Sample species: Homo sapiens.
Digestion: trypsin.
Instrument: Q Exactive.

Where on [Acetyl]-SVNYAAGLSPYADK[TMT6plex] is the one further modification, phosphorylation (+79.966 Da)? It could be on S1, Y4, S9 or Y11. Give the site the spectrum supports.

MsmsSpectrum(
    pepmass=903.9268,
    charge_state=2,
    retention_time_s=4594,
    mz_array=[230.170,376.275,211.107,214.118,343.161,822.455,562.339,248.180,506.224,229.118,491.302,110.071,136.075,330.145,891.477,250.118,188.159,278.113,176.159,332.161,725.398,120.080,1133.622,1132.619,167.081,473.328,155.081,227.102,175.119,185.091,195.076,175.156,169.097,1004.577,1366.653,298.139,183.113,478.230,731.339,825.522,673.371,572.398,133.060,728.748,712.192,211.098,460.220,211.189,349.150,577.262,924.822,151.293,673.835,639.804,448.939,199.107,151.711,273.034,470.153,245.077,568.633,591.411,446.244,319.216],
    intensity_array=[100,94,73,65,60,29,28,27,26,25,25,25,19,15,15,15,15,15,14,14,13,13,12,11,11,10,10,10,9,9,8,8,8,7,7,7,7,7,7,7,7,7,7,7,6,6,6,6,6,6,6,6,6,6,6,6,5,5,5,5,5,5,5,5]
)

[Acetyl]-SVNYAAGLS[Phospho]PYADK[TMT6plex], modified at S9. What is seen for y4 at 725.398 and y5 at 822.455 fits S9 and does not fit Y11. Supporting ion data: b4 at 506.224 and b5 at 577.262. Fit: S9, not Y4. The site that agrees with b2 at 229.118, b3 at 343.161 and b4 at 506.224 is S9 and not S1.

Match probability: 0.99
What each peak is: 230.170 = intact tag; 376.275 = y1; 211.107 = b2-H2O; 214.118 = int VN; 343.161 = b3; 822.455 = y5; 562.339 = y3; 506.224 = b4; 229.118 = b2; 491.302 = y2; 136.075 = Imm-Y; 891.477 = y6-H3PO4; 250.118 = int NY-CO; 278.113 = int NY; 332.161 = int PYA; 725.398 = y4; 1133.622 = y9-H3PO4 isotope; 1132.619 = y9-H3PO4; 478.230 = a4; 349.150 = int NYA; 577.262 = b5